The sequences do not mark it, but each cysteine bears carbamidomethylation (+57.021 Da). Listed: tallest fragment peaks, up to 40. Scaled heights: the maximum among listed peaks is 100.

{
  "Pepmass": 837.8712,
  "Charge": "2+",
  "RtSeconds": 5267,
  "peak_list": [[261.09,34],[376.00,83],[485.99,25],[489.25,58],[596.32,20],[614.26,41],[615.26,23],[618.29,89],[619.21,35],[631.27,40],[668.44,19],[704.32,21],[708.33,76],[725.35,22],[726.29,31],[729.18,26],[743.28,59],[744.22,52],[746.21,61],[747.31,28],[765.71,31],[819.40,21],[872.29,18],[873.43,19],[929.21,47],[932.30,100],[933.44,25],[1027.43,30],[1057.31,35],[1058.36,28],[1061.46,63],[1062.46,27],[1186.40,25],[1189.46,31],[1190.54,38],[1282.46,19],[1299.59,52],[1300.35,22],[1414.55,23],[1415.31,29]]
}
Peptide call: GSDPEQEWQEIDNK, high
Chemical formula: C70H103N19O29
Monoisotopic mass: 1673.7169 Da
Precursor error: +6.5 ppm
Cleavages seen: 10 of 13
Species: Escherichia coli
Observed mass: 1673.728 Da
Residues the ladder does not order: G1-S2, P4-E5, N13-K14
Explained peaks: 261.09 -> y2 | 376.00 -> y3 | 485.99 -> b5 | 489.25 -> y4 | 596.32 -> b6-H2O | 614.26 -> b6 | 618.29 -> y5 | 619.21 -> y5 13C | 708.33 -> y11++ | 725.35 -> b7-H2O | 729.18 -> y6-NH3 | 743.28 -> b7 | 746.21 -> y6 | 747.31 -> y6 13C | 765.71 -> y12++ | 929.21 -> b8 | 932.30 -> y7 | 933.44 -> y7 13C | 1057.31 -> b9 | 1058.36 -> b9 13C | 1061.46 -> y8 | 1062.46 -> y8 13C | 1186.40 -> b10 | 1189.46 -> y9 | 1282.46 -> b11-NH3 | 1299.59 -> b11 | 1414.55 -> b12 | 1415.31 -> y11

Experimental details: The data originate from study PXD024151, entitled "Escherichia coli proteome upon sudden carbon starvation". Sample organism: Escherichia coli. Recorded for this sample: material: cells. The digesting enzyme was trypsin. Instrument used: LTQ Orbitrap Elite. Fragmentation used: CID. Fragment masses are of low resolution, good to about 0.5 m/z.